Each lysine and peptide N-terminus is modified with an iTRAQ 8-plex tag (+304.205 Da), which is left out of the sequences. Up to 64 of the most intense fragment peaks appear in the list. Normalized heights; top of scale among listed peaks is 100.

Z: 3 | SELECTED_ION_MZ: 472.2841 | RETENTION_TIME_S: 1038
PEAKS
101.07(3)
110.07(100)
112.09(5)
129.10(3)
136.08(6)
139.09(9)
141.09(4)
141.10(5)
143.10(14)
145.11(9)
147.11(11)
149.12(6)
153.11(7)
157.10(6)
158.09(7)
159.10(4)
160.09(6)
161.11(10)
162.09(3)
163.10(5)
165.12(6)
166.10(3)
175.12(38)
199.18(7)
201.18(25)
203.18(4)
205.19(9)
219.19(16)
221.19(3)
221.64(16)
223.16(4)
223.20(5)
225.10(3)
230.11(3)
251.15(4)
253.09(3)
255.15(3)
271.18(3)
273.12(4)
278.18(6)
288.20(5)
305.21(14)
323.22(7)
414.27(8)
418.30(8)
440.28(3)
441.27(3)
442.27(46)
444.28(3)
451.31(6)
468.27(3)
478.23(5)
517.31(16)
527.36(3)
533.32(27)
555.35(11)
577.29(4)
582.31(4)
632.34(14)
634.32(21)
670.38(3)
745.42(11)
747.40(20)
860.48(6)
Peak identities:
mz,ion
175.12,y1
478.23,y4
577.29,y5
634.32,y6
747.40,y7
860.48,y8
442.27,b1
221.64,b1²⁺
555.35,b2
278.18,b2²⁺
158.09,y1-NH3
273.12,y2-NH3
414.27,a1
527.36,a2
129.10,internal GV-CO
157.10,internal GV
110.07,Imm-H
112.09,Imm-R-NH3
305.21,tag ion
ID: HLIIGVTSDR
How sure: confident
PTMs: only the fixed ones; Molecular formula: C55[13C]7H107N18[15N]O18; Calculated mass: 1413.8247 Da; Share of listed intensity explained: 50%; Bonds covered: 7 of 9; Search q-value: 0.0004; Protein's organism: Acanthochromis polyacanthus; Stretches of unproven order: T7-D9
Probable co-eluting peptide: IDHLDTQIR (3+, m/z 472.27): y2 288.20, y4 517.31, b2 533.32, y5 632.34, b3 670.38, y6 745.42

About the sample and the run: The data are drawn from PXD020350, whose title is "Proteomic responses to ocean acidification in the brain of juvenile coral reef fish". The specimen is from Acanthochromis polyacanthus. Conditions of this sample: material: whole brain; time: juvenile, 5 weeks old; extract: protein, tryptic peptides, SCX fractionated; mixed channels: control and elevated CO2 (short-term, long-term, inter-generational) for sensitive and tolerant parental phenotypes. Proteolysis: trypsin. The data come from Q Exactive HF.